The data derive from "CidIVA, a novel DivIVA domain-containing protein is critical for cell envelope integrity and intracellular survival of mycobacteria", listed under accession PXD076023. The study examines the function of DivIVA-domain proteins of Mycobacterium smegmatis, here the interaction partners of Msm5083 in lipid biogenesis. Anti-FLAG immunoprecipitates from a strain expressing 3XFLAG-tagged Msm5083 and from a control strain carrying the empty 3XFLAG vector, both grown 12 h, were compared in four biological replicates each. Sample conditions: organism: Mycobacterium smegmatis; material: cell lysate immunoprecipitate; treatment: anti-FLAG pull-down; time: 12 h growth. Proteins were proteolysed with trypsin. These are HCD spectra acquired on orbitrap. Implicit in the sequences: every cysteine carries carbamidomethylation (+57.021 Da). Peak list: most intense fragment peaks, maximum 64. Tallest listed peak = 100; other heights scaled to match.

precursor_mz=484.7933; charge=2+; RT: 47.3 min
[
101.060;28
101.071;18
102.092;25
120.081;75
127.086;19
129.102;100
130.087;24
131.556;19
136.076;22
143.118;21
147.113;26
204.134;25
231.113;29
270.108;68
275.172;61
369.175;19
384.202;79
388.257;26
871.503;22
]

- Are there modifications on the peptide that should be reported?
  No reportable modification.

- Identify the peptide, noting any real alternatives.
  PGDVVLIAGK - 0.99

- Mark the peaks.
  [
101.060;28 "unknown"
101.071;18 "unknown"
102.092;25 "unknown"
120.081;75 "unknown"
127.086;19 "a2"
129.102;100 "y1-H2O"
130.087;24 "y1-NH3"
131.556;19 "unknown"
136.076;22 "unknown"
143.118;21 "unknown"
147.113;26 "y1"
204.134;25 "y2"
231.113;29 "unknown"
270.108;68 "b3"
275.172;61 "y3"
369.175;19 "b4"
384.202;79 "unknown"
388.257;26 "y4"
871.503;22 "unknown"
]